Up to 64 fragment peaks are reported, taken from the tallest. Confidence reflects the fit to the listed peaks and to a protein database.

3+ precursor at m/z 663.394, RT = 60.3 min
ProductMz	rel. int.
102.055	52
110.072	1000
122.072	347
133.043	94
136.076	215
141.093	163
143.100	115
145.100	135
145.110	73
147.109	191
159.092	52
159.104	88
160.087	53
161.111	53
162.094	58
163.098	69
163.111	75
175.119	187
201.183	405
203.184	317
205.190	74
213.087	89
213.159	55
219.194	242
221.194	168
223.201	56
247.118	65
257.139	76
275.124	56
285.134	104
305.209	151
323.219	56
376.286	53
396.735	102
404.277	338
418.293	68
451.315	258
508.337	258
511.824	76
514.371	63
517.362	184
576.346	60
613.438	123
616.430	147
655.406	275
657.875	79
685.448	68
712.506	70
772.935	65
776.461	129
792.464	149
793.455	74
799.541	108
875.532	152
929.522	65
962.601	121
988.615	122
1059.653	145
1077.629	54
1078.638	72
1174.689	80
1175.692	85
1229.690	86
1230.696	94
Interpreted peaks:
451.315 → y1+
508.337 → y2+
655.406 → y3+
792.464 → y4+
396.735 → y4++
929.522 → y5+
404.277 → b1+
517.362 → b2+
616.430 → b3+
776.461 → b4+
875.532 → b5+
988.615 → b6+
1059.653 → b7+
376.286 → a1+
110.072 → immonium H
133.043 → immonium C(cam)
305.209 → intact tag
Best match: (+304.21)-VLVC(+57.02)VLAHHFGK(+304.21)
Certainty: high, 99%
PTMs: an iTRAQ 8-plex tag on the N-terminus, carbamidomethylation on C4 and an iTRAQ 8-plex tag on K12; Calculated monoisotopic mass: 1987.1651 Da; Share of listed intensity explained: 41%; Bond coverage: 11 of 11; Protein match: Hemoglobin subunit beta (HBB, P68871); Residues: 110-121; Taxon: Homo sapiens; Observed mass: 1987.160 Da; Peptide ends: one end was not made by the enzyme; Residues the ladder does not order: none

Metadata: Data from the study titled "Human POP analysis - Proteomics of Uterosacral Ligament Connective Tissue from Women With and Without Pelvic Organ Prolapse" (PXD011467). Sample organism: Homo sapiens. Experimental condition: material: uterosacral ligament connective tissue. Digest: trypsin. Mass spectrometer: Q Exactive.